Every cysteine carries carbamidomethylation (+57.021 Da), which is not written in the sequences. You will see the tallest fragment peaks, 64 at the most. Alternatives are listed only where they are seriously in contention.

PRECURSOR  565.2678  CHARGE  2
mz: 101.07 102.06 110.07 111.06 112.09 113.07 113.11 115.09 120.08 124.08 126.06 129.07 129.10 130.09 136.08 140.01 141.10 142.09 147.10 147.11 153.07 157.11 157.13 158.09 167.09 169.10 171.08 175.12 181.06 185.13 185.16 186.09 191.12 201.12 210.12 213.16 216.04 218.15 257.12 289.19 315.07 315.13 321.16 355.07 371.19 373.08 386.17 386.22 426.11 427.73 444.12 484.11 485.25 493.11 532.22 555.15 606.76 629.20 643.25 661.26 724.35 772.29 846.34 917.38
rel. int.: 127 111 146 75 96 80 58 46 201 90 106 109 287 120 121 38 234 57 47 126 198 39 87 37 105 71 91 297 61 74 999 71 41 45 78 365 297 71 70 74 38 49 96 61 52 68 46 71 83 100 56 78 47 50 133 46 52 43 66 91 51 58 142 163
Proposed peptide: VLAGQEY(ph)AAK
ID confidence: 0.99
Close rivals: -
Mods: phosphorylation on Y7
Formula: C47H77N12O18P
Share of listed intensity explained: 51%
Residues whose order the peaks leave open: V1-L2, G4-Q5
Explained peaks: 101.07 -> Q immonium; 102.06 -> E immonium; 129.10 -> y1-H2O; 130.09 -> y1-NH3; 136.08 -> Y immonium; 147.11 -> y1; 185.16 -> a2; 201.12 -> y2-NH3; 213.16 -> b2; 216.04 -> Y(ph) immonium; 218.15 -> y2; 257.12 -> int AGQ; 289.19 -> y3; 315.13 -> int GQE; 386.17 -> int AGQE; 426.11 -> int EY(ph)A-H2O; 444.12 -> int EY(ph)A; 532.22 -> y4; 643.25 -> y5-H2O; 661.26 -> y5; 772.29 -> y6-NH3; 846.34 -> y7; 917.38 -> y8

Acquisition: Organism of origin: Mus musculus. The sample: method: TMT labelled, phosphopeptide enrichment, LC-MS/MS; extract: phosphotyrosine enrichment. Proteolysis: trypsin. Spectra were acquired by HCD fragmentation.